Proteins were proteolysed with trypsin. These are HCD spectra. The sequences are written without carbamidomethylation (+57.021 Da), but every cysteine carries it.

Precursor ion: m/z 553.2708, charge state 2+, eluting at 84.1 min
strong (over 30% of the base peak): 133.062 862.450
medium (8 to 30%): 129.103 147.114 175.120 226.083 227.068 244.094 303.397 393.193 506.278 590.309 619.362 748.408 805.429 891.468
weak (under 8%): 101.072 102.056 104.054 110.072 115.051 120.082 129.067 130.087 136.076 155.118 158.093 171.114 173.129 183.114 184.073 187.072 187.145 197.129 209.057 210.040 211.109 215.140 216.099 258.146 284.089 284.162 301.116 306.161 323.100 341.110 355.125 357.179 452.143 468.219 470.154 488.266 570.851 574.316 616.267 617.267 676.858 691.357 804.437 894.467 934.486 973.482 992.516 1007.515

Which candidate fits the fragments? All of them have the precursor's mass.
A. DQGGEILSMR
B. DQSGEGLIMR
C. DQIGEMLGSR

DQGGEILSMR, candidate A. Matched b and y fragment ions: 10 for A, 4 for B and 4 for C.

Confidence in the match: 0.99
Peak annotations:
175.12: y1 +R
306.16: y2 +M
393.19: y3 +S
506.28: y4 +L
619.36: y5 +I
748.41: y6 +E
805.43: y7 +G
862.45: y8 +G
244.09: b2 +DQ
301.12: b3 +G
158.09: y1-NH3
488.27: y4-H2O
973.48: y9-NH3
226.08: b2-H2O
227.07: b2-NH3
284.09: b3-NH3
341.11: b4-NH3
470.15: b5-NH3
216.10: a2
115.05: int GG
187.07: int GE
357.18: int GGEI
101.07: immonium Q
102.06: immonium E
104.05: immonium M